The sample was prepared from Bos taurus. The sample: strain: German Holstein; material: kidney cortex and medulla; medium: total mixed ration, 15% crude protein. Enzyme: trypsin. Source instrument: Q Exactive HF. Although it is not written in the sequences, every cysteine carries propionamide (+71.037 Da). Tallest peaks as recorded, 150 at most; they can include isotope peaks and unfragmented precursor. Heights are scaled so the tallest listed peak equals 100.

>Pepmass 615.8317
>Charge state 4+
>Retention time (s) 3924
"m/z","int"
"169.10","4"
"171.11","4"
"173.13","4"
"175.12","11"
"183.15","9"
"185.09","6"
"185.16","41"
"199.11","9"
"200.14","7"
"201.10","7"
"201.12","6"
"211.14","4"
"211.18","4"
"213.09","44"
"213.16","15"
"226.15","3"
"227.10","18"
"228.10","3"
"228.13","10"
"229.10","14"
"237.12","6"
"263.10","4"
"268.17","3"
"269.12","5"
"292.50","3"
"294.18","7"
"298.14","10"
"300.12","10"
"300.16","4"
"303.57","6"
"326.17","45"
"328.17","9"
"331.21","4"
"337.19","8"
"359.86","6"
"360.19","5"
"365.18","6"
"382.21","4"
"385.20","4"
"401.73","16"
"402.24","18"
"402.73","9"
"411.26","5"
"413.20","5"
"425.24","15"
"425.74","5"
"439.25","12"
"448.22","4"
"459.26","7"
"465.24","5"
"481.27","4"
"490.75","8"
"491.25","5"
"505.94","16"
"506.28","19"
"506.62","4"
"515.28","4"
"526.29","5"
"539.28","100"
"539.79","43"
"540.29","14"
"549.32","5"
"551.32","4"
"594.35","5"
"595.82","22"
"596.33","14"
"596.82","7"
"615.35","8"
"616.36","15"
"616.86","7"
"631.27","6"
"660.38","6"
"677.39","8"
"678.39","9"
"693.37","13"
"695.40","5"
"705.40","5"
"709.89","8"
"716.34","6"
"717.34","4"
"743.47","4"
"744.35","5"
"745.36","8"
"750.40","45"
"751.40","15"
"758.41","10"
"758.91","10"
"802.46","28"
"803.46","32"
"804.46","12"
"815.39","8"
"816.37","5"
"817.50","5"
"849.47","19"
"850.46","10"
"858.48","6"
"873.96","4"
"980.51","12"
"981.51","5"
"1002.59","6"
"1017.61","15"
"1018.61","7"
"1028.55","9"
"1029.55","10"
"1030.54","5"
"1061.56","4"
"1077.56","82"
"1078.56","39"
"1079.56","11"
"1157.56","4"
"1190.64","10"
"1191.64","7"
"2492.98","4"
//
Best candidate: IVNGPITYSPDILPMVGPHQGVR
ID confidence: almost certain, 99%
Other candidates: n/a
Calculated mass: 2459.2995 Da; Mass error: -0.7 ppm; Source protein: Dimethylglycine dehydrogenase (DMGDH, F1MDJ6); Protein positions: 367-389; Taxon: Bos taurus; Residues the ladder does not order: I1-V2, N3-P5, I6-T7, D11-I12, P18-H19, G21-V22
Peak assignments: 175.12 is y1, 331.21 is y3, 459.26 is y4, 693.37 is y6, 750.40 is y7, 849.47 is y8, 425.24 is y8++, 980.51 is y9, 490.75 is y9++, 1077.56 is y10, 539.28 is y10++, 359.86 is y10+++, 1190.64 is y11, 595.82 is y11++, 709.89 is y13++, 758.41 is y14++, 505.94 is y14+++, 213.16 is b2, 481.27 is b5, 695.40 is b7, 858.48 is b8, 677.39 is b7-H2O, 678.39 is b7-NH3, 185.16 is a2, 183.15 is internal PI-CO, 185.09 is internal SP, 201.10 is internal PM-CO, 211.14 is internal PI, 213.09 is internal PD, 229.10 is internal PM, 268.17 is internal GPI, 269.12 is internal NGP, 300.12 is internal SPD, 326.17 is internal PDI, 328.17 is internal PMV, 382.21 is internal NGPI, 413.20 is internal SPDI, 439.25 is internal PDIL, 360.19 is y10+++ M+1, 425.74 is y8++ M+1, 491.25 is y9++ M+1, 506.28 is y14+++ M+1, 506.62 is y14+++ M+2, 539.79 is y10++ M+1, 540.29 is y10++ M+2, 596.33 is y11++ M+1, 596.82 is y11++ M+2, 751.40 is y7 M+1, 758.91 is y14++ M+1, 981.51 is y9 M+1, 1078.56 is y10 M+1, 1079.56 is y10 M+2, 1191.64 is y11 M+1